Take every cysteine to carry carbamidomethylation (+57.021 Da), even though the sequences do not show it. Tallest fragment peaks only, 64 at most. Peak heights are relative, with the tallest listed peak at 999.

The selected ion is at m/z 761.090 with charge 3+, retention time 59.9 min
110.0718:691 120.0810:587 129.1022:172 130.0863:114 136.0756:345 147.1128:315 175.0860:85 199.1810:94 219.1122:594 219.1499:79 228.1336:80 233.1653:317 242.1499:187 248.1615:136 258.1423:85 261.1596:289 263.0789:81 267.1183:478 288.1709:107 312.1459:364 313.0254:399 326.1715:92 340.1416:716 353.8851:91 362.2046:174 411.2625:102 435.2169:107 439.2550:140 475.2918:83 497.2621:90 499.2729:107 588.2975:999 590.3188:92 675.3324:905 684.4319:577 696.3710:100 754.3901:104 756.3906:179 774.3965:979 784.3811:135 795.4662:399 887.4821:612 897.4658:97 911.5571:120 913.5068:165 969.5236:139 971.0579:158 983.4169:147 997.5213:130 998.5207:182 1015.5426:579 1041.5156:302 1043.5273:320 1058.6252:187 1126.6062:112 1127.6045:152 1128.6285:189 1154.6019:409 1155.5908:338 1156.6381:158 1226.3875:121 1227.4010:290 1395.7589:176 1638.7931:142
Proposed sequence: (carb)-HWLFGVLSGLIQIVSPENTK, 90%
Elemental formula: C106H165N27O29
Matched intensity: 46%
Bond coverage: 9 of 19
Protein's organism: Homo sapiens
Residues whose order the peaks leave open: H1-L10, P16-E17
Peak annotations: y5 = 588.30, y7 = 774.40, y6 = 675.33, Imm-H = 110.07, y8 = 887.48, Imm-F = 120.08, y9 = 1015.54, internal-LF-CO = 233.17, y1 = 147.11, internal-LF = 261.16, y10 = 1128.63, internal-IQ = 242.15, y9-NH3 = 998.52, y7-H2O = 756.39, y3 = 362.20, y1-H2O = 129.10, y2 = 248.16, y9-H2O = 997.52, y1-NH3 = 130.09, y9-H2O^2 = 499.27

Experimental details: Origin (species): Homo sapiens. Enzyme used for proteolysis: trypsin. Fragment ions were generated by HCD.